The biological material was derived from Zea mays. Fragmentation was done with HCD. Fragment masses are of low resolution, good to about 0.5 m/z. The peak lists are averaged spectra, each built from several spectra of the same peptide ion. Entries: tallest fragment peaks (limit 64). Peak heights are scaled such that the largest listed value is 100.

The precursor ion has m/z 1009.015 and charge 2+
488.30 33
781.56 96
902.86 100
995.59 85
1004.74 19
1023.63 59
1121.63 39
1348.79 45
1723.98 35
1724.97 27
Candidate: IVLTDGASHQVDSSELAFK, fairly high, 90%
Formula: C88H141N23O31 | Calculated monoisotopic mass: 2016.0164 Da | Explained intensity: 75% | Backbone bonds with an ion: 5 of 18
Annotation: y7+ = 781.56, y9+ = 995.59, y17++ = 902.86, b11+ = 1121.63, b17+ = 1723.98, b10-H2O+ = 1004.74, b17+ 13C = 1724.97